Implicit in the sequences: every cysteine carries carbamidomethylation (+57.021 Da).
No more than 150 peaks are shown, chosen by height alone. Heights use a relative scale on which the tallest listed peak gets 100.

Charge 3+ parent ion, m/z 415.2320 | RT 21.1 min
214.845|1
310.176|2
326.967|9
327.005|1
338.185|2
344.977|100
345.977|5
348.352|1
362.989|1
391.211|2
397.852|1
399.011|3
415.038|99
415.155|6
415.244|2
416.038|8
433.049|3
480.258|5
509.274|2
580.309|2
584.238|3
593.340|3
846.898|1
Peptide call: HK(lac)AALAAAQYK
Confidence in the match: 40%
Measured neutral mass: 1242.674 Da
Identified fragments:
- 310.176: y2+
- 509.274: y4+
- 580.309: y5+
- 338.185: b2+
- 480.258: b4+
- 593.340: b5+
- 391.211: b3-H2O+

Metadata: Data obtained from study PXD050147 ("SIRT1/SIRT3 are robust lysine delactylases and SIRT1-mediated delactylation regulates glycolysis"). The biological source of the sample is Homo sapiens. The study asks whether the sirtuins SIRT1 and SIRT3 remove lysine lactylation (Kla) and which proteins they target. Proteins from wild-type, SIRT1 knockout and SIRT3 knockout HepG2 cells were digested, and lactylated or acetylated peptides were enriched with pan-specific antibodies and quantified. The sample: strain: HepG2; material: cells; health: hepatoblastoma; genotype: wild type; extract: lysine lactylation peptide enrichment (pan anti-Kla). Digestion enzyme: trypsin. Which instrument and fragmentation? Q Exactive HF and HCD.